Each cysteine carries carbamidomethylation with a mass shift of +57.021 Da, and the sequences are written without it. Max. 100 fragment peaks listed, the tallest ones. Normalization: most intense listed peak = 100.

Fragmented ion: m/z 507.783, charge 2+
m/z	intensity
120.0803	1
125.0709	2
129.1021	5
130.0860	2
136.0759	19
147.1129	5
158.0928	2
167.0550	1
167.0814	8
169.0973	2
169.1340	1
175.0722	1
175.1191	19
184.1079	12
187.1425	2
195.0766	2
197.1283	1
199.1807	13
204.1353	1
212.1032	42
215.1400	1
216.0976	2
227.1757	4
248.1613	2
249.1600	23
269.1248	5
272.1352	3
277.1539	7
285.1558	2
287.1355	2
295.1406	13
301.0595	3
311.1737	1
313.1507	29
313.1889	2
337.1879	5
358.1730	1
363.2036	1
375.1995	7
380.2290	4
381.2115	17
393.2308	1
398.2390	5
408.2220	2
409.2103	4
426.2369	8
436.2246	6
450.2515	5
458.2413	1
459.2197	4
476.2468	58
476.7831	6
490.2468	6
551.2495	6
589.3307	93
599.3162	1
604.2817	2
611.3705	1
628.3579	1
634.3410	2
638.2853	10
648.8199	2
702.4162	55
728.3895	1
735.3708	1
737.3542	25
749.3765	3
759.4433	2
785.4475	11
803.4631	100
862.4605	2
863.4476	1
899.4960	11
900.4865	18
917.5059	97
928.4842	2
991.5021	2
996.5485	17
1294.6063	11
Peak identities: 175.1191: y1, 375.1995: y3, 476.2468: y4, 589.3307: y5, 702.4162: y6, 803.4631: y7, 917.5059: y8, 212.1032: b2, 313.1507: b3, 426.2369: b4, 158.0928: y1-NH3, 287.1355: y2-NH3, 358.1730: y3-NH3, 458.2413: y4-H2O, 459.2197: y4-NH3, 785.4475: y7-H2O, 393.2308: y7-H2O^2+, 899.4960: y8-H2O, 900.4865: y8-NH3, 450.2515: y8-H2O^2+, 195.0766: b2-NH3, 295.1406: b3-H2O, 408.2220: b4-H2O, 409.2103: b4-NH3, 184.1079: a2, 285.1558: a3, 398.2390: a4, 187.1425: TL-CO internal, 197.1283: TL-H2O internal, 199.1807: LI-CO internal, 215.1400: TL internal, 216.0976: NT internal, 227.1757: LI internal
Proposed peptide: PNTLITAER, 0.99
Modified residues: none | Theoretical neutral mass: 1013.5506 Da | Explained intensity: 73% | From protein: G-patch domain and KOW motifs-containing protein (LOC113503309, A0A7E5WLG1) | Protein positions: 60-68 | Neutral mass: 1013.551 Da | Residues whose order the peaks leave open: A7-E8

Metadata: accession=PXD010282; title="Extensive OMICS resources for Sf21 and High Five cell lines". Species listed for the study: Spodoptera frugiperda and Trichoplusia ni. Conditions of this sample: strain: High Five; material: cells; extract: tryptic peptides, high pH reversed-phase prefractionated; method: MaxQuant Andromeda peak list, HCD FTMS. The proteins had been digested by trypsin. These are deconvoluted peaks, so an ion of higher charge, the precursor included, can appear at its 1+ m/z.